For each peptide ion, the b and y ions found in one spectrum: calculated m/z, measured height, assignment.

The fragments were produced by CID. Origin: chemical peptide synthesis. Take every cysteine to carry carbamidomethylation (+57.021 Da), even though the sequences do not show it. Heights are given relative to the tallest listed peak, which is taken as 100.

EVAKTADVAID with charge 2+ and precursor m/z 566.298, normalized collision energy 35
229.118 = 2 "b2"
247.129 = 9 "y2"
300.155 = 1 "b3"
318.166 = 7 "y3"
417.234 = 4 "y4"
428.250 = 5 "b4"
443.237 = 28 "b9++"
452.243 = 3 "y9++"
499.779 = 100 "b10++"
501.777 = 2 "y10++"
529.298 = 1 "b5"
532.261 = 18 "y5"
600.335 = 3 "b6"
603.298 = 1 "y6"
704.346 = 2 "y7"
715.362 = 3 "b7"
814.430 = 14 "b8"
832.441 = 2 "y8"
885.468 = 55 "b9"
903.478 = 5 "y9"

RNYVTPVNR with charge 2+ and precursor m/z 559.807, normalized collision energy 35
175.119 = 36 "y1"
271.151 = 7 "b2"
434.215 = 14 "b3"
485.283 = 43 "y4"
533.283 = 43 "b4"
586.331 = 29 "y5"
634.331 = 100 "b5"
685.399 = 29 "y6"
830.452 = 64 "b7"
848.462 = 50 "y7"
944.495 = 86 "b8"
962.505 = 100 "y8"

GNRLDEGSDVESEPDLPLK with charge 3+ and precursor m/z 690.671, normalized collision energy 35
328.173 = 2 "b3"
341.710 = 9 "y6++"
357.250 = 28 "y3"
371.678 = 2 "b7++"
441.257 = 2 "b4"
449.748 = 2 "y8++"
470.334 = 8 "y4"
472.707 = 7 "b9++"
514.269 = 6 "y9++"
522.241 = 33 "b10++"
556.284 = 7 "b5"
563.803 = 7 "y10++"
585.361 = 3 "y5"
586.763 = 52 "b11++"
621.317 = 12 "y11++"
630.279 = 24 "b12++"
664.833 = 6 "y12++"
682.413 = 100 "y6"
685.326 = 2 "b6"
742.348 = 2 "b7"
743.326 = 2 "b14++"
757.865 = 2 "y14++"
800.840 = 7 "b15++"
811.456 = 22 "y7"
815.378 = 2 "y15++"
829.380 = 3 "b8"
857.382 = 69 "b16++"
871.920 = 1 "y16++"
898.488 = 43 "y8"
905.908 = 2 "b17++"
944.407 = 10 "b9"
949.971 = 2 "y17++"
962.450 = 17 "b18++"
1027.531 = 25 "y9"
1043.475 = 10 "b10"
1126.599 = 2 "y10"
1172.518 = 5 "b11"
1259.550 = 1 "b12"
1388.592 = 3 "b13"

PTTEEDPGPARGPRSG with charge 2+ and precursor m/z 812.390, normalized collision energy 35
429.198 = 2 "b4"
473.247 = 3 "y5"
476.260 = 85 "y10++"
533.773 = 1 "y11++"
558.241 = 3 "b5"
576.270 = 1 "b11++"
598.294 = 2 "y12++"
629.348 = 2 "y6"
673.268 = 69 "b6"
731.358 = 1 "b14++"
763.863 = 3 "y15++"
951.512 = 100 "y10"
1066.539 = 1 "y11"
1151.533 = 1 "b11"

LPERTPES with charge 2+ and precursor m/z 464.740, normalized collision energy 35
211.144 = 3 "b2"
332.145 = 5 "y3"
347.698 = 1 "b6++"
408.198 = 100 "y7++"
412.219 = 37 "b7++"
433.193 = 2 "y4"
496.288 = 1 "b4"
589.294 = 3 "y5"
597.336 = 6 "b5"
718.337 = 13 "y6"
815.389 = 8 "y7"
823.431 = 4 "b7"

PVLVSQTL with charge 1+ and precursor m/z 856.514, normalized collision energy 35
310.213 = 40 "b3"
361.208 = 4 "y3"
409.281 = 71 "b4"
448.240 = 8 "y4"
496.313 = 32 "b5"
547.309 = 18 "y5"
624.372 = 71 "b6"
660.393 = 26 "y6"
725.419 = 100 "b7"

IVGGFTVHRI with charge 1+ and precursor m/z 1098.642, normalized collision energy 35
524.330 = 2 "y4"
674.387 = 2 "b7"
811.446 = 10 "b8"
829.468 = 2 "y7"
886.489 = 2 "y8"
967.547 = 20 "b9"
985.558 = 100 "y9"